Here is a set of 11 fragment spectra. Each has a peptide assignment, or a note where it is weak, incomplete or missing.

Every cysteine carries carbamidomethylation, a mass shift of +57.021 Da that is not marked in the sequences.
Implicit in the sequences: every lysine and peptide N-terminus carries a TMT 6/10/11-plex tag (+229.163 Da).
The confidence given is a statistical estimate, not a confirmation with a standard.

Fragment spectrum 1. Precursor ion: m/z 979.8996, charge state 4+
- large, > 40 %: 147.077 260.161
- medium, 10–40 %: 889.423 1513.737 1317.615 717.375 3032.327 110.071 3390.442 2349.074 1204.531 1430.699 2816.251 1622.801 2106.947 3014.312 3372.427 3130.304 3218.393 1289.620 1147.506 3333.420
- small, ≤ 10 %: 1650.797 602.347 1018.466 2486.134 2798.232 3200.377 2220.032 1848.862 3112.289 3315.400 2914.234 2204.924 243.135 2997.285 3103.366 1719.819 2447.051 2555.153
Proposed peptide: TRDDGDEEGLLT(+79.97)HS(+79.97)EEELEHSQDTDADDGALQ 95%
Peaks accounted for: 110.071 is immonium H | 147.077 is y1 | 243.135 is y2-17 | 260.161 is y2 | 602.347 is b3 | 717.375 is b4 | 889.423 is b6 | 1018.466 is b7 | 1147.506 is b8 | 1204.531 is b9 | 1289.620 is a10 | 1317.615 is b10 | 1430.699 is b11 | 1513.737 is b12-98 | 1650.797 is b13-98 | 2204.924 is b17-98 | 2447.051 is b19-98 | 2914.234 is b23-98 | 3130.304 is b25-98

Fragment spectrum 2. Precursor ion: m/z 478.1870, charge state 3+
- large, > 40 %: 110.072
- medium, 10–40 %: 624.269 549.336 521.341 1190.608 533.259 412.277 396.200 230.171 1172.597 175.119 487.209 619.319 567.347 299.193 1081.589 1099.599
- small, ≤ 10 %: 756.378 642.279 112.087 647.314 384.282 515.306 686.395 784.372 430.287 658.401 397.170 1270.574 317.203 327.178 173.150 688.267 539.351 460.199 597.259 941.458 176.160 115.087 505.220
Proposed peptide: S(+79.97)LHHCS(+79.97)M(+15.99)R 99%
Peaks accounted for: 110.072 is immonium H | 112.087 is immonium R-17 | 175.119 is y1 | 230.171 is tag ion | 397.170 is b1 | 412.277 is b2-98 | 549.336 is b3-98 | 619.319 is a3 | 647.314 is b3 | 686.395 is b4-98 | 688.267 is y5-98 | 756.378 is a4 | 784.372 is b4

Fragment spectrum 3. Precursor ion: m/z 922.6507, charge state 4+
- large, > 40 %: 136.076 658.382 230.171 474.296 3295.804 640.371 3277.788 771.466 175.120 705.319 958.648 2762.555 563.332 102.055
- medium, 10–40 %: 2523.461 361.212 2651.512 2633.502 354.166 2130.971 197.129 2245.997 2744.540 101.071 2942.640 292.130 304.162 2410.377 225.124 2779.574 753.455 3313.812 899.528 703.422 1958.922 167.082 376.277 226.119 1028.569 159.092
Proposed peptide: MLPSLQESMDGDEKELES(+79.97)S(+79.97)EEGGSAEER 40% or MLPSLQES(+79.97)MDGDEKELES(+79.97)SEEGGSAEER 30% or MLPSLQES(+79.97)MDGDEKELESS(+79.97)EEGGSAEER 20%
Peaks accounted for for the leading candidate: 101.071 is immonium Q | 102.055 is immonium E | 175.120 is y1 | 230.171 is tag ion | 304.162 is y2 | 361.212 is b1 | 474.296 is b2 | 640.371 is b4-18 | 658.382 is b4 | 705.319 is y7 | 753.455 is b5-18 | 771.466 is b5 | 899.528 is b6 | 1028.569 is b7

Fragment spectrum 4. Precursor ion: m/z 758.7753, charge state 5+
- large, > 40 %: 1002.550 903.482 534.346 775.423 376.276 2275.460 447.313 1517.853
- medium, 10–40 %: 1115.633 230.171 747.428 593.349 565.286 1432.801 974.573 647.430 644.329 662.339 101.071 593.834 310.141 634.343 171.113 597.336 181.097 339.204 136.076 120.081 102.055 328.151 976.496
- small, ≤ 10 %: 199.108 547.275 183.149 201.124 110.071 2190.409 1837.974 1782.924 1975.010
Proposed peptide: TM(+15.99)SPIQVLAVTGSASS(+79.97)PEQGRS(+79.97)PEPTEISAK 35% or TM(+15.99)SPIQVLAVTGS(+79.97)ASSPEQGRS(+79.97)PEPTEISAK 10% or TM(+15.99)SPIQVLAVTGSAS(+79.97)SPEQGRS(+79.97)PEPTEISAK 10% or TM(+15.99)SPIQVLAVTGSAS(+79.97)S(+79.97)PEQGRSPEPTEISAK 10%
Peaks accounted for for the leading candidate: 101.071 is immonium Q | 102.055 is immonium E | 171.113 is internal AV | 181.097 is internal PT-18 | 199.108 is internal PT | 201.124 is internal VT | 230.171 is tag ion | 310.141 is internal EPT-18 | 328.151 is internal EPT | 339.204 is internal PIQ | 376.276 is y1 | 447.313 is y2 | 534.346 is y3 | 547.275 is b3-18 | 565.286 is b3 | 634.343 is a4 | 644.329 is b4-18 | 647.430 is y4 | 662.339 is b4 | 747.428 is a5 | 775.423 is b5 | 903.482 is b6 | 974.573 is y7 | 1002.550 is b7 | 1115.633 is b8

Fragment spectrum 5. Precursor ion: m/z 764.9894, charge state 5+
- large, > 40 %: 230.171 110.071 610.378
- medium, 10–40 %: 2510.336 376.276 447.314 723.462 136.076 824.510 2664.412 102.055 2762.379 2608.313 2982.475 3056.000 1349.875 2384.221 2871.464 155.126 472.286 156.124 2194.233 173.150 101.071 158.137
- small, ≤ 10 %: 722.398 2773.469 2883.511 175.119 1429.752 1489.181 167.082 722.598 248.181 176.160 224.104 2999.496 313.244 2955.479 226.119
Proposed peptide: unidentified

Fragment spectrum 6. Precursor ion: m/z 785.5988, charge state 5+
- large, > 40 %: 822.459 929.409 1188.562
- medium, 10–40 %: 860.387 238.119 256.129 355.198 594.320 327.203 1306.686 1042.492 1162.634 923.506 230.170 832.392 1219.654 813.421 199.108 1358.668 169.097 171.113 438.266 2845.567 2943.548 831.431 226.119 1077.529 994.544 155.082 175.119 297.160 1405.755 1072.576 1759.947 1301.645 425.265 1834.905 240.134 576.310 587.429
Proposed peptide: AHSS(+79.97)PASLQLGAVS(+79.97)PGTLTPTGVVSGPAATPTAQHLR 40% or AHSS(+79.97)PASLQLGAVSPGTLT(+79.97)PTGVVSGPAATPTAQHLR 20% or AHS(+79.97)SPASLQLGAVS(+79.97)PGTLTPTGVVSGPAATPTAQHLR 10% or AHS(+79.97)SPASLQLGAVSPGTLT(+79.97)PTGVVSGPAATPTAQHLR 5%
Peaks accounted for for the leading candidate: 155.082 is internal PG | 169.097 is internal PA | 171.113 is internal LG | 175.119 is y1 | 199.108 is internal TP | 226.119 is internal GPA | 230.170 is tag ion | 238.119 is internal PAS-18 | 240.134 is internal PAA | 256.129 is internal PAS | 355.198 is internal PTGV | 425.265 is y3 | 438.266 is b2 | 594.320 is b4-98 | 822.459 is y7 | 832.392 is a6 | 860.387 is b6 | 923.506 is y8 | 929.409 is b7-18 | 994.544 is y9 | 1042.492 is b8-18 | 1162.634 is y11 | 1188.562 is b9 | 1219.654 is y12 | 1301.645 is b10 | 1306.686 is y13 | 1358.668 is b11 | 1405.755 is y14 | 1759.947 is y18

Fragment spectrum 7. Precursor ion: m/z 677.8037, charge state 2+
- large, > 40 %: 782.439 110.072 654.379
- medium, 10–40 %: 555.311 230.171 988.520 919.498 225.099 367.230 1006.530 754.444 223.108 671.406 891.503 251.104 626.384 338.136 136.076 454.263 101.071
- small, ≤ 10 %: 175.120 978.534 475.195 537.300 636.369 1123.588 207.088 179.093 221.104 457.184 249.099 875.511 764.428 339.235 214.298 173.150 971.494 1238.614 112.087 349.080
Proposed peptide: HSTVQHSYS(+79.97) 99%
Peaks accounted for: 101.071 is immonium Q | 110.072 is immonium H | 136.076 is immonium Y | 207.088 is internal HS-18 | 225.099 is internal HS | 230.171 is tag ion | 251.104 is y2-98 | 338.136 is y3-98 | 339.235 is a1 | 349.080 is y2 | 367.230 is b1 | 454.263 is b2 | 475.195 is y4-98 | 537.300 is b3-18 | 555.311 is b3 | 626.384 is a4 | 636.369 is b4-18 | 654.379 is b4 | 754.444 is a5 | 764.428 is b5-18 | 782.439 is b5 | 891.503 is a6 | 919.498 is b6 | 978.534 is a7 | 988.520 is b7-18 | 1006.530 is b7

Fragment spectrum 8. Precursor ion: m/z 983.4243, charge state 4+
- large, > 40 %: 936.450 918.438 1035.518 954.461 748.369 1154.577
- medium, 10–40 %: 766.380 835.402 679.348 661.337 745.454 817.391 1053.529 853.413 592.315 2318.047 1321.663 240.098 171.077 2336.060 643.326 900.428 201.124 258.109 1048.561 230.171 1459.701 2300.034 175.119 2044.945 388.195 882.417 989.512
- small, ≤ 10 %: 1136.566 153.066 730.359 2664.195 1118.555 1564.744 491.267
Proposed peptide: SSSTSSSTVTSS(+79.97)AGSEQQNQSSSGSESTDKGSS(+79.97)R 35% or SSSTSSSTVTSS(+79.97)AGSEQQNQSSSGSESTDKGS(+79.97)SR 35% or SSSTSSSTVTS(+79.97)SAGSEQQNQSSSGSESTDKGSS(+79.97)R 10% or SSSTSSSTVTS(+79.97)SAGSEQQNQSSSGSESTDKGS(+79.97)SR 10%
Peaks accounted for for the leading candidate: 175.119 is y1 | 201.124 is internal TV | 230.171 is tag ion | 240.098 is internal EQ-18 | 258.109 is internal EQ | 388.195 is y4-98 | 491.267 is b3 | 592.315 is b4 | 661.337 is b5-18 | 679.348 is b5 | 745.454 is y5-98 | 748.369 is b6-18 | 766.380 is b6 | 835.402 is b7-18 | 853.413 is b7 | 936.450 is b8-18 | 954.461 is b8 | 1035.518 is b9-18 | 1048.561 is y8-98 | 1053.529 is b9 | 1136.566 is b10-18 | 1154.577 is b10 | 1321.663 is y11-98

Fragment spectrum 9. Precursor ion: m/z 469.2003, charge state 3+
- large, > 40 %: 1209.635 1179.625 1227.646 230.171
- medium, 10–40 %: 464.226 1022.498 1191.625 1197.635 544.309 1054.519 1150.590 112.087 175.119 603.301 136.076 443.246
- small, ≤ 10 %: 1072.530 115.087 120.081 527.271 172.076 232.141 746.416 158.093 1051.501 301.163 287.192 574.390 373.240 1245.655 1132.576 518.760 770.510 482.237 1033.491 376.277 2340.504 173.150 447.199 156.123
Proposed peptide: GSS(+79.97)FRYS(+79.97)GR 60% or GS(+79.97)SFRYS(+79.97)GR 35%
Peaks accounted for for the leading candidate: 112.087 is immonium R-17 | 120.081 is immonium F | 136.076 is immonium Y | 158.093 is y1-17 | 175.119 is y1 | 230.171 is tag ion | 232.141 is y2 | 287.192 is b1 | 301.163 is y3-98 | 443.246 is b3-98 | 464.226 is y4-98 | 746.416 is b5-98

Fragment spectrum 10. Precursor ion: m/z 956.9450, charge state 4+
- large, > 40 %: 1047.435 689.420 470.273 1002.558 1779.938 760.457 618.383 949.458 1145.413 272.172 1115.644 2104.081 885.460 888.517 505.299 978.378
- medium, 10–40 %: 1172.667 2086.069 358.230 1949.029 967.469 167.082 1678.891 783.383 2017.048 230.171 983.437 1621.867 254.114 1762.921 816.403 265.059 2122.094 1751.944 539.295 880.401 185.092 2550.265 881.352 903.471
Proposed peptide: QFIAAQNLGPASGHGTPASSPSSSSLPS(+79.97)PM(+15.99)S(+79.97)PTPR 95%
Peaks accounted for: 167.082 is internal SP-18 | 185.092 is internal SP | 230.171 is tag ion | 265.059 is internal PS(+79.97) | 272.172 is y2 | 358.230 is b1 | 470.273 is y4 | 505.299 is b2 | 539.295 is y5-98 | 618.383 is b3 | 689.420 is b4 | 760.457 is b5 | 783.383 is y7-98 | 888.517 is b6 | 1002.558 is b7 | 1047.435 is y9-98 | 1115.644 is b8 | 1145.413 is y9 | 1172.667 is b9 | 1621.867 is b14 | 1678.891 is b15 | 1751.944 is a16 | 1762.921 is b16-17 | 1779.938 is b16 | 2017.048 is b19-18 | 2104.081 is b20-18 | 2122.094 is b20 | 2550.265 is b25-17

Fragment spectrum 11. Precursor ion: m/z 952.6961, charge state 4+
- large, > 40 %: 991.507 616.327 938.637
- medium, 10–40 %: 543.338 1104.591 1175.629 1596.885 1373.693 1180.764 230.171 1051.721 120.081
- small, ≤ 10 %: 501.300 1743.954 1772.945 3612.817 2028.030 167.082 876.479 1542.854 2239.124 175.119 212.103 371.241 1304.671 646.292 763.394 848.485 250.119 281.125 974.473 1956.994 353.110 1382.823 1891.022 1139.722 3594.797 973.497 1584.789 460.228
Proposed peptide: RDDFLDLAES(+79.97)PNAS(+79.97)DTECSDEIPLKVPR 95%
Peaks accounted for: 120.081 is immonium F | 175.119 is y1 | 212.103 is internal PN | 230.171 is tag ion | 371.241 is y3 | 501.300 is b2 | 616.327 is b3 | 763.394 is b4 | 848.485 is a5 | 876.479 is b5 | 938.637 is y6 | 973.497 is b6-18 | 974.473 is b6-17 | 991.507 is b6 | 1051.721 is y7 | 1104.591 is b7 | 1175.629 is b8 | 1180.764 is y8 | 1304.671 is b9 | 1373.693 is b10-98 | 1382.823 is y10 | 1542.854 is y11 | 1584.789 is b12-98 | 1772.945 is y13 | 1956.994 is y15-98 | 2028.030 is y16-98 | 2239.124 is y18-98

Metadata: The sample under study is from Homo sapiens. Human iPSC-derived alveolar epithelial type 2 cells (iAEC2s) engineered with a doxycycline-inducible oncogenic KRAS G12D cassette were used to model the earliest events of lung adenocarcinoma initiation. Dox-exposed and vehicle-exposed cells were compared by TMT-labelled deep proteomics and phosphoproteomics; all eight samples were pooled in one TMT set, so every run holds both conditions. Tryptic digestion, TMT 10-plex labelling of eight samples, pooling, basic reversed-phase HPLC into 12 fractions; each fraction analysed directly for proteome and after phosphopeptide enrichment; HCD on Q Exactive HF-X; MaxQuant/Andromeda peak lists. Digest: trypsin. Acquisition instrument: Q Exactive HF-X. Fragment peaks have been charge-reduced to 1+ wherever their charge could be determined.